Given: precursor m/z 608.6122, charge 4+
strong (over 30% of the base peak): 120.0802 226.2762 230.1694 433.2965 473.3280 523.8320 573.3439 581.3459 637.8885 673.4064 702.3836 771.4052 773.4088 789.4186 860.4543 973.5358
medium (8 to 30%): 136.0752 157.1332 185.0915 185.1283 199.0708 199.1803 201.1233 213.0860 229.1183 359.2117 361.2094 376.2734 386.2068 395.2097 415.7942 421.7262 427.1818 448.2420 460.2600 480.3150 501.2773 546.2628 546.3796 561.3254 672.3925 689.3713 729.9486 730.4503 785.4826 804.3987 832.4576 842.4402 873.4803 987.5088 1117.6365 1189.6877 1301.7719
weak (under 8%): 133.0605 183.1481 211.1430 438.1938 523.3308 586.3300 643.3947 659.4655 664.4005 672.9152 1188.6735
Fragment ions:
| m/z | ion |
|---|---|
| 376.2734 | y1+ |
| 473.3280 | y2+ |
| 415.7942 | y3++ |
| 480.3150 | y4++ |
| 523.8320 | y5++ |
| 581.3459 | y6++ |
| 637.8885 | y7++ |
| 673.4064 | y8++ |
| 729.9486 | y9++ |
| 359.2117 | b1+ |
| 460.2600 | b2+ |
| 573.3439 | b3+ |
| 702.3836 | b4+ |
| 789.4186 | b5+ |
| 860.4543 | b6+ |
| 973.5358 | b7+ |
| 664.4005 | y8-H2O++ |
| 771.4052 | b5-H2O+ |
| 842.4402 | b6-H2O+ |
| 832.4576 | a6+ |
| 157.1332 | internal AL-CO |
| 185.1283 | internal AL |
| 201.1233 | internal LD-CO |
| 229.1183 | internal LD |
| 230.1694 | tag ion |
| 730.4503 | y9++ iso1 |
Sequence: (tmt)-ETLESALIALDSEK(tmt)PK(tmt) (near certain)
Molecular formula: C100[13C]12H190N21[15N]3O34
Calculated mass: 2430.4190 Da
Precursor error: +0.3 ppm
Protein's organism: Homo sapiens
Neutral mass: 2430.420 Da

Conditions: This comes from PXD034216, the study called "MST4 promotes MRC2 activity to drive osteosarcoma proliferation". Source organism: Homo sapiens. Sample conditions: strain: SaOS-2; material: osteosarcoma cells; tmt mix: MST4 overexpression and empty vector control, three replicates each. Protein cleavage by trypsin. How were the spectra acquired? On Orbitrap Fusion, using HCD.